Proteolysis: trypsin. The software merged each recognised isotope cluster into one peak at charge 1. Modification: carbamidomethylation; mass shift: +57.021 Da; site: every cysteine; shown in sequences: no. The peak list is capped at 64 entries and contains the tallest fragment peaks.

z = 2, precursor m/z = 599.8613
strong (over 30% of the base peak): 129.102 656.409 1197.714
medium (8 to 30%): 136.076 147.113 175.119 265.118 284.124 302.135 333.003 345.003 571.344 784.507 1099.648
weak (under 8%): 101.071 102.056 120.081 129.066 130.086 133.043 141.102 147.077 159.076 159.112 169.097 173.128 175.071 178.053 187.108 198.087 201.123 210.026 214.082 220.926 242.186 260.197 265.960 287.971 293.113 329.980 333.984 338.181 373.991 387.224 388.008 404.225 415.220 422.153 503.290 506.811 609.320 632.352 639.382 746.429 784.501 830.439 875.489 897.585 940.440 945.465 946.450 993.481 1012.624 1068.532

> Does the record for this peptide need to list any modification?
None to report.

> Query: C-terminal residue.
Arginine [R].

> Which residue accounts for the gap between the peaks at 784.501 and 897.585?
Taking the difference yields 113.084, in agreement with leucine or isoleucine (L/I), residue mass 113.084.

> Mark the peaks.
175.119 y1, 656.409 y6, 784.501 y7, 897.585 y8, 1012.624 y9, 506.811 y9(2+), 1099.648 y10, 187.108 b2, 302.135 b3, 415.220 b4, 639.382 y6-17, 169.097 b2-18, 284.124 b3-18, 159.112 a2, 387.224 a4

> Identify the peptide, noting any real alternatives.
VSDLKPVTLAR
Estimated confidence: very high

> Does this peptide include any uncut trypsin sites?
None.

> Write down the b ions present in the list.
b2, b3 and b4.

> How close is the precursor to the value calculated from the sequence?
With a calculated m/z of 599.8613, the error comes to -0.1 ppm.